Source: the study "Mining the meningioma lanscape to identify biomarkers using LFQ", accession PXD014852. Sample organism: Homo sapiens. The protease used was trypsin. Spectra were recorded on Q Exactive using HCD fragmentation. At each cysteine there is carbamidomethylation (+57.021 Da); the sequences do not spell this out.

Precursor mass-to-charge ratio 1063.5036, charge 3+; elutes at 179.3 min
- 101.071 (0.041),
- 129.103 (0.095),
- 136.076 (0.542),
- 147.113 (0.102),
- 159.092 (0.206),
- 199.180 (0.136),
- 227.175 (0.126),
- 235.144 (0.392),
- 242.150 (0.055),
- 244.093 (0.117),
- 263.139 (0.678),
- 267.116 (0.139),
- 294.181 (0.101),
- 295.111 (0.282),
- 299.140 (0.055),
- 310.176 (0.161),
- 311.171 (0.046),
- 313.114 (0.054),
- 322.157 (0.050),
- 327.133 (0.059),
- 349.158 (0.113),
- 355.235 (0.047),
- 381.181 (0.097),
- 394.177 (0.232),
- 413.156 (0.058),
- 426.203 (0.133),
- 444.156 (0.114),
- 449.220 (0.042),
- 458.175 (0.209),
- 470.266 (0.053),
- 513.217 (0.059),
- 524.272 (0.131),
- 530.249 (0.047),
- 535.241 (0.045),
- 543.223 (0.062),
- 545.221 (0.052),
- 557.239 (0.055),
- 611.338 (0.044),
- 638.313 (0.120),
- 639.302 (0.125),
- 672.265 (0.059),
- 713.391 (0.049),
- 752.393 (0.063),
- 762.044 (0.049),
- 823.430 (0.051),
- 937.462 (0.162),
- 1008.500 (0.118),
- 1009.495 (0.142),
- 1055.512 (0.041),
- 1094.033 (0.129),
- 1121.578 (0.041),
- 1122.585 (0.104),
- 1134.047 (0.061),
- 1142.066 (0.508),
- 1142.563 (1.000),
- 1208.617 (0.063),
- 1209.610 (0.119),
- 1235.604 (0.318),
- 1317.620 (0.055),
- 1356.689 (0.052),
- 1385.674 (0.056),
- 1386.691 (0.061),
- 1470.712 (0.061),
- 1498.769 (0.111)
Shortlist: {"VYMYYWPGCEVEILGVRPTYCLEYK": "90%"}
PTMs: only the fixed ones
Calculated mass: 3187.4857 Da
Share of listed intensity explained: 52%
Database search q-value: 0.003
Protein: Glycerophosphocholine cholinephosphodiesterase ENPP6 (ENPP6, Q6UWR7)
Location: 134-158
Observed mass: 3187.489 Da
Residues the ladder does not order: V1-Y2, Y5-W6, P7-I13, G15-E23
Peak assignments: [(147.113, "y1"), (310.176, "y2"), (1385.674, "y11"), (1498.769, "y12"), (1142.066, "y19++"), (263.139, "b2"), (394.177, "b3"), (557.239, "b4"), (129.103, "y1-H2O"), (235.144, "a2"), (444.156, "internal PGCE"), (458.175, "internal YMY"), (543.223, "internal PGCEV"), (672.265, "internal PGCEVE"), (136.076, "Y immonium"), (159.092, "W immonium"), (1142.563, "y19++ isotope")]